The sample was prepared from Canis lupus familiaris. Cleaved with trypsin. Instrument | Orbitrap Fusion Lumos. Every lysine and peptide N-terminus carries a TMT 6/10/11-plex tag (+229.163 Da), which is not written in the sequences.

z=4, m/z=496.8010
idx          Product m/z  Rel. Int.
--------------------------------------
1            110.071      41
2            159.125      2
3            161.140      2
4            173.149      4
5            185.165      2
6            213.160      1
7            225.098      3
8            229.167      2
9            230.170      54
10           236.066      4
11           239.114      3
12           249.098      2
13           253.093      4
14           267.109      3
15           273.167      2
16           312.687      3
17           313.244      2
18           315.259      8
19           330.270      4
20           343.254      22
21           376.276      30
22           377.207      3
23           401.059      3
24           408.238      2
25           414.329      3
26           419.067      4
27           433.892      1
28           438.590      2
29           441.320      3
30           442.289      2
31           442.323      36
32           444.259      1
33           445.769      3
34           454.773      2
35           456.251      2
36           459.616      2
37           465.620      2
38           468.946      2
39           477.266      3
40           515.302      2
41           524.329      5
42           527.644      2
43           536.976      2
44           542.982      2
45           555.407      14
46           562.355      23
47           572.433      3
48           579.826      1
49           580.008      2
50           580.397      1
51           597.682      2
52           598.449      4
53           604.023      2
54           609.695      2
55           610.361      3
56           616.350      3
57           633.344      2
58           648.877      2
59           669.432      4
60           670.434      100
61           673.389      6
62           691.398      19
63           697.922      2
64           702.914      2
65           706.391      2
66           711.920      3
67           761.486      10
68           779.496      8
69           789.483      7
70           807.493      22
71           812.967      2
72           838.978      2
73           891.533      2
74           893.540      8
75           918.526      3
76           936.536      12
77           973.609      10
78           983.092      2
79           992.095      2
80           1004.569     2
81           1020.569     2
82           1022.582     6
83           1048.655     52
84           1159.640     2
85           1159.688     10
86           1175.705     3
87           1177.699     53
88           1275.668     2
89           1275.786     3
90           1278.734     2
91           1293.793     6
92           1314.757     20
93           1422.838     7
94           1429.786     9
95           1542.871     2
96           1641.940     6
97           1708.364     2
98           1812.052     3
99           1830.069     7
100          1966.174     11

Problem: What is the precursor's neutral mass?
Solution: Neutral mass: 1983.175 Da; formula: (m/z − 1.00728) × 4.

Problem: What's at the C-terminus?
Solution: K (lysine).

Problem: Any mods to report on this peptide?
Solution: No, none to report.

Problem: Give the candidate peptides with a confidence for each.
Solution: IVLDHEKEWK, probability 99%

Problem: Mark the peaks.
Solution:
ion	m/z
immonium H	110.07
internal-VL-CO	185.17
internal-VL	213.16
internal-DH-CO	225.10
intact tag	230.17
internal-HE-CO	239.11
internal-HE-H2O	249.10
internal-DH	253.09
internal-HE	267.11
y2-NH3++	273.17
a1	315.26
b1	343.25
y1	376.28
a2	414.33
b2	442.32
y7+++	477.27
b9+++	536.98
b3	555.41
y2	562.36
internal-EKE	616.35
y6-H2O++	648.88
b4	670.43
y3-H2O	673.39
y3	691.40
b8-H2O++	702.91
y7-H2O++	706.39
b8++	711.92
a5	779.50
b5-H2O	789.48
b5	807.49
y9-NH3++	812.97
b6-H2O	918.53
b6	936.54
y4	1048.66
y5-H2O	1159.69
y5	1177.70
b7-H2O	1275.79
b7	1293.79
y6	1314.76
b8	1422.84
y7	1429.79
y8	1542.87
y9	1641.94

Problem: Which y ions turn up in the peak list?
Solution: y1, y2, y3, y4, y5, y6, y7, y8 and y9.

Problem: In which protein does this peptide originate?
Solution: Arginine--tRNA ligase, cytoplasmic (RARS1, A0A8C0Q2E6), residues 564 to 573.

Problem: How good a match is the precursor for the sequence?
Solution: The deviation from the calculated m/z of 496.8013 is -0.6 ppm.

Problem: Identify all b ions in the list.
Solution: b1, b2, b3, b4, b5, b6, b7, b8 and b9.